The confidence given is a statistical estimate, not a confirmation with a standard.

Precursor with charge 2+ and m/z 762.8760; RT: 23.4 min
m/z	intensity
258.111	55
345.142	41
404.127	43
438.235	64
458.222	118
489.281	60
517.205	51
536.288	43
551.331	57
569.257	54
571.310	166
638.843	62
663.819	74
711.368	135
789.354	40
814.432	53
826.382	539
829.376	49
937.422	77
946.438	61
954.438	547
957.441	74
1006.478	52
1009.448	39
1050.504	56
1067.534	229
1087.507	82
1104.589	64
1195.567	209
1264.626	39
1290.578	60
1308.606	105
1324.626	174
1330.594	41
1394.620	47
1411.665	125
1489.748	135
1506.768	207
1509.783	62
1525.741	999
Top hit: LSEQLQDC[Carbamidomethyl]LQYK (0.99)
Modifications: carbamidomethylation on C8
Chemical formula: C65H105N17O23S
Explained intensity: 51%
Bonds covered: 7 of 11
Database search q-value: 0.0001
Peak assignments:
| m/z | ion |
|---|---|
| 438.235 | y3 |
| 826.382 | y6 |
| 954.438 | y7 |
| 1067.534 | y8 |
| 1195.567 | y9 |
| 1324.626 | y10 |
| 1411.665 | y11 |
| 458.222 | b4 |
| 571.310 | b5 |
| 1087.507 | b9 |
| 937.422 | y7-NH3 |
| 1050.504 | y8-NH3 |
| 1394.620 | y11-NH3 |
| 258.111 | internal EQ |
| 345.142 | internal SEQ |
| 404.127 | internal QDC[Carbamidomethyl] |
| 517.205 | internal LQDC[Carbamidomethyl] |

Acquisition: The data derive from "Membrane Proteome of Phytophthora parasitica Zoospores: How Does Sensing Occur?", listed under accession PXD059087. The sample derives from Phytophthora nicotianae. Conditions of this sample: material: zoospore flagella membrane fraction; time: zoospore stage; medium: V8 liquid medium, then 2% water agar for 7 days, zoospores released in water; extract: membrane-enriched (Mem-PER), SDS-PAGE gel band in-gel tryptic digest. The proteins were cleaved with trypsin. Run on timsTOF Pro.